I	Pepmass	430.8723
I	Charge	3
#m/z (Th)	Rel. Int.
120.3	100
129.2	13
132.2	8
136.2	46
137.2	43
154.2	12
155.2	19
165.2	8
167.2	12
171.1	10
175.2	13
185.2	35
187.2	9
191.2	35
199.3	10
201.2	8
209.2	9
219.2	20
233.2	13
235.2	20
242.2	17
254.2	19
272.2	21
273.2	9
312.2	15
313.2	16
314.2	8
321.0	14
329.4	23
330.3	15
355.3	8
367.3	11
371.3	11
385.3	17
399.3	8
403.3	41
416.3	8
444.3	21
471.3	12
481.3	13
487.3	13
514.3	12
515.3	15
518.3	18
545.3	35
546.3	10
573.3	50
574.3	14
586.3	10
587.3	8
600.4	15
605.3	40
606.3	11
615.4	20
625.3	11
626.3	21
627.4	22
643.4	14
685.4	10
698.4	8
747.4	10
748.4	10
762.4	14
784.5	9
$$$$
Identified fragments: y1 at 185.2; y2 at 272.2; y3 at 403.3; y4 at 518.3; y5 at 605.3; y8^2+ at 481.3; b3 at 444.3; b4 at 573.3; y1-H2O at 167.2; y2-H2O at 254.2; b2-H2O at 312.2; b2-NH3 at 313.2; a3 at 416.3; immonium Y at 136.2; b4 13C at 574.3; y5 13C at 606.3
Ranking:
1. YR[+10.0083]NELSDMSR[+10.0083], probability 99%
Formula: C39[13C]12H83N9[15N]8O19S; Mass error: +1.0 ppm; Matched intensity: 33%; Bond coverage: 8 of 9; Protein's organism: Homo sapiens; Observed mass: 1289.595 Da; Order not shown by the fragments: Y1-R2

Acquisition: The material is from Homo sapiens. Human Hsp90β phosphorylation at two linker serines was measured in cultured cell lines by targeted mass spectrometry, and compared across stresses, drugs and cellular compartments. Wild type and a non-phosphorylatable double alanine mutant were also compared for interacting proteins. Instrument of acquisition: Orbitrap Fusion. The fragment scans are low resolution (about ±0.5 m/z).